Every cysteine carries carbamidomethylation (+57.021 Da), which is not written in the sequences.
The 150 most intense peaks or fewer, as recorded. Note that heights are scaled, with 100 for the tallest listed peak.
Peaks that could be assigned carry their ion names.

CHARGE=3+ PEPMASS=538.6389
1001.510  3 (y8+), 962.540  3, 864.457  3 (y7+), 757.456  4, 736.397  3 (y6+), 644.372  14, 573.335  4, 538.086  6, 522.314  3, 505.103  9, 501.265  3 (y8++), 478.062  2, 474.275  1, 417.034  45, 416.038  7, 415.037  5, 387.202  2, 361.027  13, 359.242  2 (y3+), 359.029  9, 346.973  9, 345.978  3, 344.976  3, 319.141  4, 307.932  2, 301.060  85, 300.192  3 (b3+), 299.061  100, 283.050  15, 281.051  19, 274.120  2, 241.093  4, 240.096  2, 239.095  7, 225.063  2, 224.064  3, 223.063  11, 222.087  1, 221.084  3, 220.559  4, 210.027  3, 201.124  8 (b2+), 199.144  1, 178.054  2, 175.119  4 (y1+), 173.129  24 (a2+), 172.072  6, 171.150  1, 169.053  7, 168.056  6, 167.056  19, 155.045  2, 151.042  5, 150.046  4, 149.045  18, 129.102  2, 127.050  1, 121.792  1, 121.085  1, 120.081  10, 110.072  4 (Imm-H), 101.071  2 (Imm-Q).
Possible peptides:
#1 TVVVTLHQVDYALR | 90%
Molecular formula: C73H120N20O21; Monoisotopic mass: 1612.8937 Da; Share of listed intensity explained: 11%; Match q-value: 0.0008; Order not shown by the fragments: T1-V2, V4-L6, V9-Y11, A12-L13

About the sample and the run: enzyme=trypsin. The spectra were recorded on Orbitrap Fusion. Peaks come from MaxQuant's processed lists, in which most multiply charged fragments are given as 1+.